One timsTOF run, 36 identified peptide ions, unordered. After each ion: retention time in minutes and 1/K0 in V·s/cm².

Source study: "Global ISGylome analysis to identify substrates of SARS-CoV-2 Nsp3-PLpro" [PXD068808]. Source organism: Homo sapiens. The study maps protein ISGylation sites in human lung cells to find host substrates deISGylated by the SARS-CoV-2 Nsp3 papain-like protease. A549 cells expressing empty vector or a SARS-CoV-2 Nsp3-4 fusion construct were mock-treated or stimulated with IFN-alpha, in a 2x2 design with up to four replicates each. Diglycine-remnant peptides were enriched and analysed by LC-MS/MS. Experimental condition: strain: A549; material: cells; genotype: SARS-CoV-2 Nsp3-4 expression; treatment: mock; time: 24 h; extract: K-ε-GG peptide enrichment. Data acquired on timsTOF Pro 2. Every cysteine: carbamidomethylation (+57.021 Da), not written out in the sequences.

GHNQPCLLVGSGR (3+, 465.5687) RT 25.5 min; 1/K0 = 0.736
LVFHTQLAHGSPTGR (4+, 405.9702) RT 26.1 min; 1/K0 = 0.763
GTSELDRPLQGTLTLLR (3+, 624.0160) RT 40.8 min; 1/K0 = 0.801
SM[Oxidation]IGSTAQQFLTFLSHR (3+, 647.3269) RT 48.1 min; 1/K0 = 0.843
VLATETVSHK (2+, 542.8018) RT 22.6 min; 1/K0 = 0.818
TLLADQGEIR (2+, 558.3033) RT 29.1 min; 1/K0 = 0.839
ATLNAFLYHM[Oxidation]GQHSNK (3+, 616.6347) RT 29.3 min; 1/K0 = 0.833
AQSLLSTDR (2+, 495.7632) RT 24.8 min; 1/K0 = 0.809
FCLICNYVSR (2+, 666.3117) RT 38.1 min; 1/K0 = 0.907
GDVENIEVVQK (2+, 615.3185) RT 27.2 min; 1/K0 = 0.860
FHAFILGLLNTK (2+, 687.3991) RT 45.7 min; 1/K0 = 0.963
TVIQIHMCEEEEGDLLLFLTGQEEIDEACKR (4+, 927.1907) RT 50.4 min; 1/K0 = 0.987
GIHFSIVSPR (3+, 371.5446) RT 33.1 min; 1/K0 = 0.711
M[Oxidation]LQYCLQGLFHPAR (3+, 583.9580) RT 40.2 min; 1/K0 = 0.814
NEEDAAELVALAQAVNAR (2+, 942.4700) RT 46.0 min; 1/K0 = 1.072
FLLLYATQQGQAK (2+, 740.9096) RT 39.8 min; 1/K0 = 0.982
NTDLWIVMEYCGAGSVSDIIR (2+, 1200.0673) RT 52.0 min; 1/K0 = 1.241
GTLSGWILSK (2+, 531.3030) RT 39.7 min; 1/K0 = 0.830
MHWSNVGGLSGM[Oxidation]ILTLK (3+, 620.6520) RT 41.4 min; 1/K0 = 0.873
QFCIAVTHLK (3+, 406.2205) RT 32.4 min; 1/K0 = 0.724
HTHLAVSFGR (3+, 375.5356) RT 24.3 min; 1/K0 = 0.732
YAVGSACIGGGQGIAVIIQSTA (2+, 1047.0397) RT 47.5 min; 1/K0 = 1.161
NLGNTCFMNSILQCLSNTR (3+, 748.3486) RT 51.7 min; 1/K0 = 0.927
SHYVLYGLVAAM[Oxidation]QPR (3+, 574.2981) RT 36.9 min; 1/K0 = 0.818
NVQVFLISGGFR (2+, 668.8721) RT 44.0 min; 1/K0 = 0.905
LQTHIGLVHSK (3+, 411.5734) RT 22.7 min; 1/K0 = 0.714
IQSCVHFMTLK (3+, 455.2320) RT 32.5 min; 1/K0 = 0.764
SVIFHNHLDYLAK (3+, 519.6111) RT 31.2 min; 1/K0 = 0.796
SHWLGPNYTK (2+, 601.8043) RT 26.1 min; 1/K0 = 0.848
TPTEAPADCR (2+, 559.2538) RT 17.0 min; 1/K0 = 0.808
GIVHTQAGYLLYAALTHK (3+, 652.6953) RT 41.6 min; 1/K0 = 0.890
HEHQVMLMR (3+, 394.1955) RT 21.3 min; 1/K0 = 0.735
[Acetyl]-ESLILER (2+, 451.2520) RT 23.3 min; 1/K0 = 0.766
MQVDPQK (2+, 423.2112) RT 18.3 min; 1/K0 = 0.721
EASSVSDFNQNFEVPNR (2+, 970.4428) RT 34.2 min; 1/K0 = 1.069
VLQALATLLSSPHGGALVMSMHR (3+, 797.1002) RT 46.3 min; 1/K0 = 1.050